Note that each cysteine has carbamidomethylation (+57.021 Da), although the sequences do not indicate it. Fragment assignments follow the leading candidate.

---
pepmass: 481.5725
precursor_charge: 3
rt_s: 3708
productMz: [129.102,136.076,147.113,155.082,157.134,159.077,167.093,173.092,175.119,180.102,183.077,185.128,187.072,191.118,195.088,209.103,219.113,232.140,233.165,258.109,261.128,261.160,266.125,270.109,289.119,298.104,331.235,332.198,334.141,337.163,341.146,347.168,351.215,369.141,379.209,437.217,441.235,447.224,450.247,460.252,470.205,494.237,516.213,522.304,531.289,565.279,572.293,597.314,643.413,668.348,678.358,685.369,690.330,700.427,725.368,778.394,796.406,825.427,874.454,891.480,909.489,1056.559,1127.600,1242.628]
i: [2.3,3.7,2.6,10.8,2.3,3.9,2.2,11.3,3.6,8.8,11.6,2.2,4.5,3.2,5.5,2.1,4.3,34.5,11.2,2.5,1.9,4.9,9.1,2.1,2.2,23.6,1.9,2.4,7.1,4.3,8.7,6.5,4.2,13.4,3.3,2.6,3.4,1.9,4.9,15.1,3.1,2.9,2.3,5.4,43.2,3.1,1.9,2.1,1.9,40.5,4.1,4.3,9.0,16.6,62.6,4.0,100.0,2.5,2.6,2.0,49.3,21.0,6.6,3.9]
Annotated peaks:
m/z 157.134: LA-28 internal
m/z 159.077: AD-28 internal
m/z 167.093: GH-28 internal
m/z 173.092: a2
m/z 175.119: y1
m/z 183.077: b2-18
m/z 185.128: LA internal
m/z 187.072: AD internal
m/z 191.118: AF-28 internal
m/z 195.088: GH internal
m/z 209.103: HA internal
m/z 219.113: AF internal
m/z 232.140: y2
m/z 233.165: FL-28 internal
m/z 258.109: ADA internal
m/z 261.160: FL internal
m/z 266.125: AGH internal
m/z 298.104: b3-18
m/z 332.198: AFL internal
m/z 334.141: DAF internal
m/z 337.163: AGHA internal
m/z 347.168: y3
m/z 369.141: b4-18
m/z 379.209: LAGH internal
m/z 437.217: HAID internal
m/z 447.224: DAFL internal
m/z 460.252: y4
m/z 516.213: b5-18
m/z 531.289: y5
m/z 668.348: y6
m/z 725.368: y7
m/z 778.394: y8-18
m/z 796.406: y8
m/z 891.480: y9-18
m/z 909.489: y9
m/z 1056.559: y10
m/z 1127.600: y11
m/z 1242.628: y12
Suggested sequence: EADAFLAGHAIDGR
Confidence: 0.99
Other possibilities: none
Molecular formula: C62H95N19O21 | Calculated mass: 1441.6950 Da | Precursor mass error: +0.5 ppm | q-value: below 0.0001 | Order not fixed by the main ion series: E1-A2

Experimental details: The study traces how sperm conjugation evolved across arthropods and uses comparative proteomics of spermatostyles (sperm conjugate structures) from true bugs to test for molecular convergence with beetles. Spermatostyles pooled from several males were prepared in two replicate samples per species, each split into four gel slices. Sample conditions: organism: Cuerna striata; material: spermatostyles (pooled from several males); extract: SDS-PAGE gel slice, in-gel tryptic digest; fraction: gel slice 2. The digesting enzyme was trypsin. Acquisition was done on Orbitrap Fusion Lumos.